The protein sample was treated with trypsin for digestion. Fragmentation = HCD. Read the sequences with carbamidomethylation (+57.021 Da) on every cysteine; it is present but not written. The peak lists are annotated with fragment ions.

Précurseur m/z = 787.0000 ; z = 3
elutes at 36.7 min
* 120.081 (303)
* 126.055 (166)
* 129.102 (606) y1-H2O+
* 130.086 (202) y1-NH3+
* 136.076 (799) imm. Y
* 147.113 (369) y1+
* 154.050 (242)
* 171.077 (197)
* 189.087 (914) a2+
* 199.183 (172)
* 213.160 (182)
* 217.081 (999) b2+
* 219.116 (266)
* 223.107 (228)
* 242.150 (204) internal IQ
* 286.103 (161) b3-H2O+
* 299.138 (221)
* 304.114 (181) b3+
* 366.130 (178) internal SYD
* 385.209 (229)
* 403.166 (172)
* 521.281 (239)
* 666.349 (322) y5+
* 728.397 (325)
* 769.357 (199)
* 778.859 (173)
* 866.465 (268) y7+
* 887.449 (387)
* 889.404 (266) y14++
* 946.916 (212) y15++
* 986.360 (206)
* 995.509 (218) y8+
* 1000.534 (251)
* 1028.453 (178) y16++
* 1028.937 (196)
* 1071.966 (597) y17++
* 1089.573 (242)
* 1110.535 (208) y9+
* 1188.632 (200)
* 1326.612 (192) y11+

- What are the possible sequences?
  - SESYDYCKDTDESIQEYVK, 99%

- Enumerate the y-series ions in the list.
  y1, y5, y7, y8, y9, y11, y14, y15, y16 and y17.

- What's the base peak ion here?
  The m/z 217.081 peak is b2+, meaning the first 2 residues (SE), charge 1+.

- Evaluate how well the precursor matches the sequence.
  Calculated m/z: 787.0021; error: -2.7 ppm.

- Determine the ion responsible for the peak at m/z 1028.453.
  That peak, m/z 1028.453, is y16++: the last 16 residues (YDYCKDTDESIQEYVK), charge 2+.